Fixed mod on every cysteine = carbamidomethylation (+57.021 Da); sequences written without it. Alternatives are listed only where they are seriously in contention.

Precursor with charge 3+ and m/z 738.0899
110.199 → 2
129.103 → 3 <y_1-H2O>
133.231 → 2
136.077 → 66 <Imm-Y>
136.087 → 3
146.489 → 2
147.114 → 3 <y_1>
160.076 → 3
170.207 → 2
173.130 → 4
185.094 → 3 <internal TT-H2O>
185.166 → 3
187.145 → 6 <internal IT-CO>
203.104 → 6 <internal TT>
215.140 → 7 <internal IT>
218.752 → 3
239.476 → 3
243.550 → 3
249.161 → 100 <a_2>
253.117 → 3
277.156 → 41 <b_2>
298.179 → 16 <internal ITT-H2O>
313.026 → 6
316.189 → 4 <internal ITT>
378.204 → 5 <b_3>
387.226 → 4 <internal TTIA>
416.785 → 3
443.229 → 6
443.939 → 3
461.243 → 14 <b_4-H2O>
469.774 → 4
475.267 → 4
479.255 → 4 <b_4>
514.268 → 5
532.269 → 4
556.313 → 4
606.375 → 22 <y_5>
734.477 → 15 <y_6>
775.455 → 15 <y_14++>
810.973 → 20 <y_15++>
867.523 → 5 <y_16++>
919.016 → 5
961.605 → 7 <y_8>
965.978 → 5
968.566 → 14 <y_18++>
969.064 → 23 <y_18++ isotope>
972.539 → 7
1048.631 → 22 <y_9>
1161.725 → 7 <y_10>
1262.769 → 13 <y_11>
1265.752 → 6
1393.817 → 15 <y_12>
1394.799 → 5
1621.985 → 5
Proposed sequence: YITTIAGVMTLSQVKGFVRK
Confidence in the match: 0.99
Molecular formula: C101H170N26O27S | Precursor error: +1.3 ppm | Share of listed intensity explained: 81% | Backbone bonds with an ion: 13 of 19

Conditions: Sample source (organism): Homo sapiens. The sample was digested using trypsin. Ions fragmented via HCD.